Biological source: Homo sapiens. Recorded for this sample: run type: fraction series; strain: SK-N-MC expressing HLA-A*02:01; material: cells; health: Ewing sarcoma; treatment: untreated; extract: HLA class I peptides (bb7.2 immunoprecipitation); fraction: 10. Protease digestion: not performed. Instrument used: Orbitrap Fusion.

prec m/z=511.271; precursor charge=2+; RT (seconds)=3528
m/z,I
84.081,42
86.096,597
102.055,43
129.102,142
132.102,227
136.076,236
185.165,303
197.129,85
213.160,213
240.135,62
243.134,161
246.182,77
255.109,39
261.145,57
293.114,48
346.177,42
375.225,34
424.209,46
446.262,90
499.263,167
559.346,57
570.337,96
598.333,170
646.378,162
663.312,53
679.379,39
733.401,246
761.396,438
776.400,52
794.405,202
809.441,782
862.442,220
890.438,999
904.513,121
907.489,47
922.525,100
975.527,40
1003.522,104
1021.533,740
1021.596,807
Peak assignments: 132.102 = y1 | 261.145 = y2 | 424.209 = y3 | 679.379 = y5 | 794.405 = y6 | 907.489 = y7 | 499.263 = b5 | 598.333 = b6 | 761.396 = b7 | 890.438 = b8 | 243.134 = y2-H2O | 776.400 = y6-H2O | 570.337 = a6 | 733.401 = a7 | 862.442 = a8 | 1021.533 = prec | 293.114 = int(YE) | 86.096 = Imm-L/I | 102.055 = Imm-E | 136.076 = Imm-Y
Suggested sequence: GGIDRVYEI
Estimated probability: 99%
Runners-up: none found
PTMs: none; Calculated monoisotopic mass: 1020.5240 Da; Bonds covered: 7 of 8; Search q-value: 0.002; Source protein: Lysine--tRNA ligase (KARS1, Q15046); Position in protein: 310-318; Observed mass: 1020.527 Da
Looks chimeric with: VLYSIAEKV (2+, m/z 511.30): 213.160 = b2 | 246.182 = y2 | 375.225 = y3 | 446.262 = y4 | 559.346 = y5 | 646.378 = y6 | 809.441 = y7 | 904.513 = b8 | 922.525 = y8